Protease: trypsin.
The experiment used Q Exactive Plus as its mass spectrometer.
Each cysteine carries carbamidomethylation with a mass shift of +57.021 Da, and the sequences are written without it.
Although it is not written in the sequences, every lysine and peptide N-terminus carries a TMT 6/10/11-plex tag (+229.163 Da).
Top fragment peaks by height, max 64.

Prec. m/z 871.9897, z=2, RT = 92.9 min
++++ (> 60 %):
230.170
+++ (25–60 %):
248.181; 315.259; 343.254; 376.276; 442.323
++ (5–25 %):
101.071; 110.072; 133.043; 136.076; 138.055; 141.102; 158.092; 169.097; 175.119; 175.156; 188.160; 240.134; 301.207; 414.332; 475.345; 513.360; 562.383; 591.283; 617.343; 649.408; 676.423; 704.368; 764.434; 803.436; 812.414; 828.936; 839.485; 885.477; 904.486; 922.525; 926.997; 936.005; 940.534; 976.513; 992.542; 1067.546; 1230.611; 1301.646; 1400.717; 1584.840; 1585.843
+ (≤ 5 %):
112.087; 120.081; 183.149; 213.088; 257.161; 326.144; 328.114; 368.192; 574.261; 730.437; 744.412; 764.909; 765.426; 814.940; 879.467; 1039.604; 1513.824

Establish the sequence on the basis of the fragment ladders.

With m/z 871.9897 and charge 2+, the precursor has a neutral mass of 1741.965 Da.

y ions in order from the C-terminus, measured from water plus a proton (19.018):
y1 175.119: +156.101 = R
y ion 591.283: +416.164 = an unassigned stretch
y ion 704.368: +113.085 = L/I
y ion 803.436: +99.068 = V
y ion 904.486: +101.050 = T
y ion 1067.546: +163.060 = Y
y ion 1230.611: +163.065 = Y
y ion 1301.646: +71.035 = A
y ion 1400.717: +99.071 = V
Subtract the last y ion from the whole peptide (MH+): 342.26 = L/I with the terminal +229.16

b series, read from the N-terminus, beginning at a proton (1.007):
b1 343.254: +342.247 = L/I with the terminal +229.16
b2 442.323: +99.069 = V
b3 513.360: +71.037 = A
b4 676.423: +163.063 = Y
b5 839.485: +163.062 = Y
b6 940.534: +101.049 = T
b7 1039.604: +99.070 = V

So far the sequence reads LVAYYTVL(416.164 Da)R, with masses in place of the unread parts. Read L as L or I.

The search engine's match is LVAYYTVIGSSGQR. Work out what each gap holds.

416.164: GSSGQ, 416.166 by calculation
Its calculated mass is 1741.957 Da, and the precursor gives 1741.965.

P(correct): 99%
Marked peaks:
101.071: imm. Q
112.087: imm. R-NH3
136.076: imm. Y
158.092: y1-NH3
175.119: y1
230.170: cleaved tag
315.259: a1
343.254: b1
414.332: a2
442.323: b2
513.360: b3
574.261: y6-NH3
591.283: y6
676.423: b4
704.368: y7
803.436: y8
839.485: b5
904.486: y9
922.525: b6-H2O
940.534: b6
1039.604: b7
1067.546: y10
1230.611: y11
1301.646: y12
1400.717: y13